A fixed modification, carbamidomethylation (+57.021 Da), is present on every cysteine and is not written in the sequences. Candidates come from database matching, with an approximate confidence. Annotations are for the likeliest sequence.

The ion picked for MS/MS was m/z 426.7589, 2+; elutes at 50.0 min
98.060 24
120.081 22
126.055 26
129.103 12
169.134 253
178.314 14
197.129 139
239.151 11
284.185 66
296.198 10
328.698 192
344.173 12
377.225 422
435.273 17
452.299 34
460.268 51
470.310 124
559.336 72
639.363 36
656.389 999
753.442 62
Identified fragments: a2 = 169.134; b2 = 197.129; internal-PVV = 296.198; y5++ = 328.698; y2-NH3 = 344.173; y6++ = 377.225; internal-PVVR = 452.299; y3 = 460.268; y4 = 559.336; y5-NH3 = 639.363; y5 = 656.389; y6 = 753.442
Putative peptide: VPPVVRW
Reliability: high, 99%
Formula: C42H65N11O8; Theoretical neutral mass: 851.5018 Da; Precursor mass error: +1.7 ppm; Bonds covered: 4 of 6; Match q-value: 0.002; Source protein: Complement C3 (C3, P01024); Position in protein: 1249-1255; Measured neutral mass: 851.503 Da; Residues whose order the peaks leave open: V5-W7

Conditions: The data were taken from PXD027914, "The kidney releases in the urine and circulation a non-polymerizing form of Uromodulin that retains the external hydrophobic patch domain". In terms of species, the sample is from Homo sapiens. Sample details: method: Orbitrap Fusion Lumos, chymotrypsin digest, EThcD. Digestion protease: chymotrypsin. The data were collected using HCD fragmentation.